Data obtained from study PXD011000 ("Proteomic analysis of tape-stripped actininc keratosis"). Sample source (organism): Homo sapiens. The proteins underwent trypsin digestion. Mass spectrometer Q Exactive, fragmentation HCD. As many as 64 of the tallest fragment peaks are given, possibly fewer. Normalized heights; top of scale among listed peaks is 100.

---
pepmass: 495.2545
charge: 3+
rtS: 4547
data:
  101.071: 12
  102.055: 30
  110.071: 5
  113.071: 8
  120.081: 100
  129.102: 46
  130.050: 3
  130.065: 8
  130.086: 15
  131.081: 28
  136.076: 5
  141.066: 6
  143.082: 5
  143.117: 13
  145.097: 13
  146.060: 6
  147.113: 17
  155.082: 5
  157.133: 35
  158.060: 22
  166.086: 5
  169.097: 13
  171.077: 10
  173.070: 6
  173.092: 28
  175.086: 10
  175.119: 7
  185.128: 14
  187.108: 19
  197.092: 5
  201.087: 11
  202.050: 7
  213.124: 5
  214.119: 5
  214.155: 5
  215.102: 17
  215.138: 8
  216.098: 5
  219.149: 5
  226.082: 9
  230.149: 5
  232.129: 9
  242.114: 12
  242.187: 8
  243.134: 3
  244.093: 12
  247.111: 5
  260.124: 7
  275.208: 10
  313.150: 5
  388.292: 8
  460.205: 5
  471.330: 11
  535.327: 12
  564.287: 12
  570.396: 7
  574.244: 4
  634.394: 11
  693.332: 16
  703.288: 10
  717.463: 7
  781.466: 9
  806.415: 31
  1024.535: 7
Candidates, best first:
#1 [+57.0215]-TTAENEFVM[+15.9949]LKK (more likely than not)
Observed mass: 1482.742 Da
Ion assignments:
m/z 102.055: imm E
m/z 120.081: imm F
m/z 129.102: y1-18
m/z 130.086: y1-17
m/z 131.081: a1
m/z 147.113: y1
m/z 232.129: a2
m/z 242.114: b2-18
m/z 260.124: b2
m/z 275.208: y2
m/z 313.150: b3-18
m/z 388.292: y3
m/z 460.205: b4
m/z 471.330: y4-64
m/z 535.327: y4
m/z 570.396: y5-64
m/z 574.244: b5
m/z 634.394: y5
m/z 703.288: b6
m/z 717.463: y6-64
m/z 781.466: y6